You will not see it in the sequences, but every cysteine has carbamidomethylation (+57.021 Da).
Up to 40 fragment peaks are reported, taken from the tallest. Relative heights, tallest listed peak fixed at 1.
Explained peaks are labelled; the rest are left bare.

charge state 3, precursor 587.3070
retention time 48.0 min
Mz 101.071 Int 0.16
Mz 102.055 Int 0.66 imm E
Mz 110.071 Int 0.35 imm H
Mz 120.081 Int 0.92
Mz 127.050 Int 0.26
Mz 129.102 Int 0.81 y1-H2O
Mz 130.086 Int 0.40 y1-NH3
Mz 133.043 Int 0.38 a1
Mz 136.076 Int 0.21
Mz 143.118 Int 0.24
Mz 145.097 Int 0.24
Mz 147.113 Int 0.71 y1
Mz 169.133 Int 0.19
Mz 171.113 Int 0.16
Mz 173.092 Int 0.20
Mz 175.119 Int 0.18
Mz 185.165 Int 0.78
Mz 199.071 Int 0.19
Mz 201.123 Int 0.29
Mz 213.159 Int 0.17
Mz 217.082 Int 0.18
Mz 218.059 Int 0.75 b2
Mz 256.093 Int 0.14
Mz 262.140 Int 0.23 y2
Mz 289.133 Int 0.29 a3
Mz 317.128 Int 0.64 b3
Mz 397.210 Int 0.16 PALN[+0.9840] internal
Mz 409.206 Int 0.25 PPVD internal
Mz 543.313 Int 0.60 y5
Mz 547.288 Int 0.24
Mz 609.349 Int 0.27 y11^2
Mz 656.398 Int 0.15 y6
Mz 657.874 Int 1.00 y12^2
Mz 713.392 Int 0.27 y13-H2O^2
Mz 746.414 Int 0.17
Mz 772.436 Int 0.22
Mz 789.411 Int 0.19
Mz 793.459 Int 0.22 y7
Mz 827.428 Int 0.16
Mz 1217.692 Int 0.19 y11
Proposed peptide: CGVEPPVDIHLPALN[+0.9840]K
Probability correct: 99%
Other possibilities: n/a
Mods: deamidation on N15 | Molecular formula: C78H126N20O24S | Mass error: +1.0 ppm | Share of listed intensity explained: 60% | Order taken from the database: C1-G2, P6-I9, P12-L14

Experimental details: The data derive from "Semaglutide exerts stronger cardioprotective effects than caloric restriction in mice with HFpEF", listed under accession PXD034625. The biological source of the sample is Mus musculus. Recorded for this sample: material: blood plasma. Proteins were cut into peptides with trypsin. Tandem mass spectra were obtained by HCD.